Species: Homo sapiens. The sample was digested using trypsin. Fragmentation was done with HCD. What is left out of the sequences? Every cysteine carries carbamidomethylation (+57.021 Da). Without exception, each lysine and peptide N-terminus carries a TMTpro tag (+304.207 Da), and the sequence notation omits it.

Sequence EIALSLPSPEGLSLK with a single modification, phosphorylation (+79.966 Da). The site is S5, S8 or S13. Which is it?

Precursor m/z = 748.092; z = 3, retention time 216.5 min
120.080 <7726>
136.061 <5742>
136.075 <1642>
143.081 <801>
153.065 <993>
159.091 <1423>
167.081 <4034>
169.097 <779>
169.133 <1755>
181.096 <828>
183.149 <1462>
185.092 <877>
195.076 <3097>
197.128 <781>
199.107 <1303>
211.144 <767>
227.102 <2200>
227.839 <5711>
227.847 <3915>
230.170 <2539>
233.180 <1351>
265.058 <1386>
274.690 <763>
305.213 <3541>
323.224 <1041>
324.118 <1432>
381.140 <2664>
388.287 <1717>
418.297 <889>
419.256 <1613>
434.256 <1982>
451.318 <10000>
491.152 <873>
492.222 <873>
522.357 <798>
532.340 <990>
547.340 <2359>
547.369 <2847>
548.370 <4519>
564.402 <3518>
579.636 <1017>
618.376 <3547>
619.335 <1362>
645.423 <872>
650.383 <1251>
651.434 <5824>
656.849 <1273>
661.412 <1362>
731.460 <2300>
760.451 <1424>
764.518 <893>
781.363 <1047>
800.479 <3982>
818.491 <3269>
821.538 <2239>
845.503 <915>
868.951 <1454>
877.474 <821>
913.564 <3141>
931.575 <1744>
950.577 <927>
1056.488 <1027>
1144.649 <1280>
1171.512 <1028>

S8 bears the modification, and the peptide is EIALSLPS[Phospho]PEGLSLK. S8 accounts for b5 at 818.491 and b6 at 931.575, which S5 cannot do. y3 at 651.434, y5 at 821.538 and y6 at 950.577: consistent with S8, not with S13.

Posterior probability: 0.99
Fragment ions: [(305.213, "intact tag"), (434.256, "b1"), (451.318, "y1"), (491.152, "internal PS[Phospho]PE"), (547.340, "b2"), (564.402, "y2"), (618.376, "b3"), (651.434, "y3"), (731.460, "b4"), (764.518, "y4"), (800.479, "b5-H2O"), (818.491, "b5"), (821.538, "y5"), (913.564, "b6-H2O"), (931.575, "b6"), (950.577, "y6")]